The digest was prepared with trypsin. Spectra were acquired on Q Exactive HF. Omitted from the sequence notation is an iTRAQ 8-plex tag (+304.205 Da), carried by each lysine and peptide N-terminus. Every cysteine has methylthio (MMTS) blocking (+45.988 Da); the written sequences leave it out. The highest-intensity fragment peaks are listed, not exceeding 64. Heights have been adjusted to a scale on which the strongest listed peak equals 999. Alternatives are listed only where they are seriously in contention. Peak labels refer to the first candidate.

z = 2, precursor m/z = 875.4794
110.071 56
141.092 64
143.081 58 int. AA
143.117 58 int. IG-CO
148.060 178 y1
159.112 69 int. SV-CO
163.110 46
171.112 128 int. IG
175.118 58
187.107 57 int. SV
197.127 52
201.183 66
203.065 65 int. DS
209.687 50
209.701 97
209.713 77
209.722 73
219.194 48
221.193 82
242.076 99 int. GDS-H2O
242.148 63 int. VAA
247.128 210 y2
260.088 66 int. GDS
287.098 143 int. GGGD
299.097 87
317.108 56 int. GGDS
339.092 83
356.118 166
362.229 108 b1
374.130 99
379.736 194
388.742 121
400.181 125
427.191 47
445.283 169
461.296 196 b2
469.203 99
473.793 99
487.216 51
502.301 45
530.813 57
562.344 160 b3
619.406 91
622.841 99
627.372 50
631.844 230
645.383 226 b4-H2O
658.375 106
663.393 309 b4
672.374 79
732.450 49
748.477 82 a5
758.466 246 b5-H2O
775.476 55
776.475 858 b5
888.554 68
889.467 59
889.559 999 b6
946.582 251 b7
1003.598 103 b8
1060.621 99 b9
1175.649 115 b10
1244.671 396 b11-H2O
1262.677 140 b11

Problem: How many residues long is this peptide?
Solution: It contains 16 residues.

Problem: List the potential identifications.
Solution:
* GVTTIIGGGDSVAAVE	almost certain, 99%